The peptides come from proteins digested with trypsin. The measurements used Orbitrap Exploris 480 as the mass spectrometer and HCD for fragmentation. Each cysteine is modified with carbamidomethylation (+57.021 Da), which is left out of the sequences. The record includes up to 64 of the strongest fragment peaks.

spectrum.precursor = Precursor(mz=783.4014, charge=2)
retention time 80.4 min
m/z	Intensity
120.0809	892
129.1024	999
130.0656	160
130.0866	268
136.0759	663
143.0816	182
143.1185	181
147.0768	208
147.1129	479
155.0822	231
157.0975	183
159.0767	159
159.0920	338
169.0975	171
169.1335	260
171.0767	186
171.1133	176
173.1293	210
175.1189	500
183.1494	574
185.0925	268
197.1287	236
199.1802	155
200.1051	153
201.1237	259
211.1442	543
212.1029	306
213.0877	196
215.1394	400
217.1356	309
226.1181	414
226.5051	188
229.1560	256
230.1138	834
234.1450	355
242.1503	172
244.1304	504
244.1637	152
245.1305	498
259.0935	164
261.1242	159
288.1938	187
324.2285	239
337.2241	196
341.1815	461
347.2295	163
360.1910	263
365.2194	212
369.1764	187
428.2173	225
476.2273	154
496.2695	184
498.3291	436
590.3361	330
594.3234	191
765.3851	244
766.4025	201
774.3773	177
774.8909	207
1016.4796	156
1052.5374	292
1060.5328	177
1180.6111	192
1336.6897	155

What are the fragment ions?
147.11  y1 +K
234.15  y2 +S
347.23  y3 +I
590.34  y5 +GW
1052.54  y9
1180.61  y10 +Q
1336.69  y12 +GV
230.11  b2 +QT
129.10  y1-H2O
130.09  y1-NH3
212.10  b2-H2O
213.09  b2-NH3
369.18  b4-NH3
774.89  prec-NH3++
120.08  imm. F
159.09  imm. W

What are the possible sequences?
QTGVQSFEVGWISK (prob. 0.99)

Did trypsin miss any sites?
The peptide contains none.

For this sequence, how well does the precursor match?
The mass error is -0.2 ppm, as the calculated m/z is 783.4016.

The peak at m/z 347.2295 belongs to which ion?
m/z 347.2295, ion y3, the last 3 residues (ISK), charge 1+.

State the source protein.
ATP-dependent RNA helicase DHR1 (ECM16, A0ABP0DAK4, Sporothrix epigloea), residues 824 to 837.